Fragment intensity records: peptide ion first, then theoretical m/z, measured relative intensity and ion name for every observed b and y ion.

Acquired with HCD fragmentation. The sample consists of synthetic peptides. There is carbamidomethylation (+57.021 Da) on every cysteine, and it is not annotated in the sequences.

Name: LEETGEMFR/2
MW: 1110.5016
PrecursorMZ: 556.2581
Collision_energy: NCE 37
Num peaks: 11
175.119 29 y1
243.134 56 b2
322.187 16 y2
372.177 4 b3
453.228 38 y3
582.270 11 y4
639.292 52 y5
740.340 70 y6
790.329 2 b7
869.382 100 y7
998.425 36 y8

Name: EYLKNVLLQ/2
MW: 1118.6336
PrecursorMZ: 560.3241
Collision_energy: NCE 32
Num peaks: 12
147.076 100 y1
260.160 45 y2
293.113 10 b2
373.245 1 y3
406.197 3 b3
534.292 3 b4
648.335 7 b5
714.451 8 y6
747.404 23 b6
827.535 8 y7
860.488 17 b7
973.572 6 b8

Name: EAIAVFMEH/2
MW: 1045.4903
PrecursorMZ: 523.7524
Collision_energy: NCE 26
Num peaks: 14
156.077 51 y1
201.087 34 b2
285.119 12 y2
314.171 13 b3
331.652 2 y5 2+
385.208 9 b4
416.160 18 y3
423.713 11 y7 2+
484.277 4 b5
563.228 100 y4
662.297 65 y5
733.334 89 y6
846.418 26 y7
917.455 3 y8

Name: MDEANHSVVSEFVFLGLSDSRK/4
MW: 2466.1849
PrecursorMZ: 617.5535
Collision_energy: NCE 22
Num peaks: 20
247.075 19 b2
393.148 5 b7 2+
442.682 5 b8 2+
492.216 3 b9 2+
495.596 5 y13 3+
511.785 5 y9 2+
528.619 5 y14 3+
561.319 5 y10 2+
592.305 3 y5
634.854 11 y11 2+
698.032 8 y19 3+
699.375 5 y12 2+
705.389 3 y6
741.046 41 y20 3+
742.891 30 y13 2+
762.410 14 y7
779.389 100 y21 3+
792.425 22 y14 2+
841.959 5 y15 2+
884.357 5 b8

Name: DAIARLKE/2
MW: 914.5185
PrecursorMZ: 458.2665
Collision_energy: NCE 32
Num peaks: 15
148.060 15 y1
187.071 24 b2
276.155 7 y2
300.155 6 b3
308.692 1 y5 2+
365.235 28 y6 2+
389.239 2 y3
400.753 13 y7 2+
527.294 10 b5
545.341 12 y4
616.378 100 y5
640.378 6 b6
729.462 57 y6
768.473 10 b7
800.499 3 y7

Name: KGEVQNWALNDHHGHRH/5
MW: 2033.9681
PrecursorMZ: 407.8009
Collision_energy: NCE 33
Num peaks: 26
156.077 100 y1
186.124 10 b2
225.122 2 y3 2+
253.633 14 y4 2+
260.797 7 y6 3+
312.178 15 y2
315.166 38 b3
322.162 51 y5 2+
337.154 3 y8 3+
374.848 11 y9 3+
390.692 63 y6 2+
398.527 5 y10 3+
414.235 47 b4
448.205 20 y7 2+
449.237 12 y3
505.227 74 y8 2+
506.258 71 y4
542.293 11 b5
561.769 52 y9 2+
575.273 4 b15 3+
597.287 31 y10 2+
617.291 4 y15 3+
643.317 41 y5
656.336 8 b6
690.327 3 y11 2+
780.376 5 y6

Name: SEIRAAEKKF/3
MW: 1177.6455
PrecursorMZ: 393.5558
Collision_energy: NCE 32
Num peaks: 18
166.086 14 y1
217.082 30 b2
243.637 5 b4 2+
279.156 1 b5 2+
294.181 38 y2
422.276 11 y3
425.251 12 y7 2+
481.793 100 y8 2+
486.267 6 b4
507.291 5 b9 2+
546.314 32 y9 2+
551.319 4 y4
557.304 6 b5
622.356 2 y5
628.341 4 b6
693.393 3 y6
757.384 7 b7
885.479 7 b8

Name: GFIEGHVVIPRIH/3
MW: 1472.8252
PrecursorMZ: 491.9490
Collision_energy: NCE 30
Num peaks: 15
156.077 9 y1
205.097 23 b2
261.661 4 y4 2+
318.181 5 b3
417.271 2 y7 2+
485.801 15 y8 2+
514.312 26 y9 2+
522.315 63 y4
578.833 51 y10 2+
635.375 100 y11 2+
641.304 3 b6
734.467 59 y6
740.373 4 b7
833.536 26 y7
839.441 8 b8

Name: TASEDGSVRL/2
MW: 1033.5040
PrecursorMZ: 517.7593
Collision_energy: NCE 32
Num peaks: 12
173.092 37 b2
260.124 6 b3
288.203 3 y2
387.271 3 y3
431.717 2 y8 2+
452.212 1 b9 2+
474.303 5 y4
531.325 38 y5
646.352 50 y6
775.394 22 y7
862.427 100 y8
933.464 8 y9

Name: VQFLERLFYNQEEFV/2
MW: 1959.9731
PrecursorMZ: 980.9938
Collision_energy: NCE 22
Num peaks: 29
118.086 3 y1
228.134 16 b2
265.155 31 y2
375.203 8 b3
394.197 9 y3
488.287 3 b4
523.240 7 y4
617.329 3 b5
651.298 10 y5
719.878 12 b11 2+
765.341 18 y6
773.430 9 b6
784.399 30 b12 2+
848.920 100 b13 2+
886.515 22 b7
922.454 39 b14 2+
928.405 18 y7
1033.583 53 b8
1075.473 6 y8
1188.557 3 y9
1196.646 46 b9
1310.689 18 b10
1344.658 3 y10
1438.748 13 b11
1473.701 2 y11
1567.790 12 b12
1586.785 2 y12
1696.833 11 b13
1733.853 4 y13

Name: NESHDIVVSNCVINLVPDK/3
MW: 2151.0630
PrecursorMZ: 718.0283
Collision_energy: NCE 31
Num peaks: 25
147.113 10 y1
244.093 2 b2
262.140 10 y2
359.193 100 y3
447.719 2 b8 2+
458.261 14 y4
468.184 1 b4
548.257 2 b10 2+
571.345 3 y5
583.211 6 b5
628.272 15 b11 2+
677.806 2 b12 2+
685.388 15 y6
696.295 20 b6
734.348 1 b13 2+
795.363 35 b7
798.472 27 y7
847.912 8 b15 2+
894.432 25 b8
897.540 12 y8
981.464 5 b9
1057.571 5 y9
1095.506 3 b10
1255.537 3 b11
1258.646 3 y11

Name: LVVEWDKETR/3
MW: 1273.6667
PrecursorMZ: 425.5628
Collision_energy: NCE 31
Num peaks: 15
175.119 10 y1
213.160 23 b2
267.156 5 y4 2+
276.167 49 y2
324.669 4 y5 2+
405.209 24 y3
417.709 65 y6 2+
482.230 45 y7 2+
531.764 80 y8 2+
533.304 59 y4
581.299 18 y9 2+
648.331 67 y5
834.410 100 y6
963.453 56 y7
1062.521 3 y8